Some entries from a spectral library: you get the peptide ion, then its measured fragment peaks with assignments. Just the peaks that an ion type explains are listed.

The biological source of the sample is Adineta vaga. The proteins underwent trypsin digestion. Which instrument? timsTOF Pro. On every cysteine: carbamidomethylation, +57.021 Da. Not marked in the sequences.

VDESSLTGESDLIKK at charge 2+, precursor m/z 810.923
-----
1620.833 = 10000 precursor
1521.765 = 1193 y14
1503.765 = 308 y14-H2O
1406.740 = 1177 y13
1388.724 = 253 y13-H2O
1277.701 = 326 y12
1190.657 = 465 y11
1103.630 = 771 y10
990.547 = 2742 y9
972.532 = 406 y9-H2O
918.407 = 132 b9
889.498 = 1798 y8
871.490 = 122 y8-H2O
832.478 = 243 y7
801.916 = 601 precursor-H2O^2
732.346 = 361 b7
714.336 = 147 b7-H2O
703.438 = 643 y6
639.354 = 295 y12^2
631.284 = 370 b6
616.404 = 116 y5
613.285 = 199 b6-H2O
603.300 = 273 a6
552.314 = 119 y10^2
518.212 = 159 b5
501.373 = 354 y4
500.200 = 397 b5-H2O
431.181 = 220 b4
413.167 = 139 b4-H2O
388.294 = 273 y3
344.145 = 825 b3
332.109 = 157 int DES
275.206 = 130 y2
245.078 = 283 int DE
-----
How sure: near certain

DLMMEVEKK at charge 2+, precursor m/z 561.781
-----
1122.558 = 3809 precursor
894.445 = 7690 y7
763.402 = 10000 y6
745.395 = 463 y6-H2O
632.362 = 3689 y5
620.241 = 1412 b5
614.347 = 854 y5-H2O
505.215 = 180 int LMME
504.266 = 670 y8^2
503.319 = 1212 y4
491.198 = 937 b4
489.202 = 372 int MEVE
473.189 = 161 b4-H2O
404.252 = 1208 y3
392.131 = 492 int MME
386.239 = 242 y3-H2O
360.161 = 1578 b3
275.208 = 1272 y2
263.089 = 140 int MM
261.091 = 365 int ME
258.147 = 163 int EK
257.198 = 294 y2-H2O
229.120 = 869 b2
201.124 = 523 a2
-----
How sure: near certain